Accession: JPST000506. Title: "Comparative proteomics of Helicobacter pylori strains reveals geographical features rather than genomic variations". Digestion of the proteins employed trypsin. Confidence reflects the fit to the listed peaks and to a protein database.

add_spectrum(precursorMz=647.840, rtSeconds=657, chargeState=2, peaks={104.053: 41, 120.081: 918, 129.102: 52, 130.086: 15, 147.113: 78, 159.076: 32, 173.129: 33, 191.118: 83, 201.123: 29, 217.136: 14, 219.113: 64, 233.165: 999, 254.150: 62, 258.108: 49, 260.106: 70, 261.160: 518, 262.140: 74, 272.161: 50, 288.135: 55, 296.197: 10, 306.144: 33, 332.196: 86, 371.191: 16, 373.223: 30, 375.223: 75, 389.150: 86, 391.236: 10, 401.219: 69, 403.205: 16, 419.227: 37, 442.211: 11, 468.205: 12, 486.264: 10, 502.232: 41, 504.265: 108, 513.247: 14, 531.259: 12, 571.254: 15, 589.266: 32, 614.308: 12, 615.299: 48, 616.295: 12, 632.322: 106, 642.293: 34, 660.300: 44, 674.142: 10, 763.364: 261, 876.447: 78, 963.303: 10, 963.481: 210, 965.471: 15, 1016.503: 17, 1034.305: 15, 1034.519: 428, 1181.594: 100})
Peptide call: IFASIMQEIDK
Conf.: 0.99
Calculated mass: 1293.6639 Da | Explained intensity: 94% | Taxon: Helicobacter pylori | Precursor neutral mass: 1293.665 Da | Order not fixed by the main ion series: none
Fragment matches:
104.053 → M immonium
120.081 → F immonium
129.102 → y1-H2O
130.086 → y1-NH3
147.113 → y1
159.076 → internal-AS
173.129 → internal-SI-CO
191.118 → internal-FA-CO
201.123 → internal-SI
219.113 → internal-FA
233.165 → a2
254.150 → internal-ASI-H2O
258.108 → internal-QE
260.106 → internal-MQ
261.160 → b2
262.140 → y2
272.161 → internal-ASI
288.135 → internal-FAS-H2O
306.144 → internal-FAS
332.196 → b3
371.191 → internal-QEI
375.223 → y3
389.150 → internal-MQE
391.236 → a4
401.219 → b4-H2O
419.227 → b4
502.232 → internal-IMQE
504.265 → y4
614.308 → y5-H2O
615.299 → y5-NH3
632.322 → y5
763.364 → y6
876.447 → y7
963.481 → y8
1016.503 → b9-NH3
1034.519 → y9
1181.594 → y10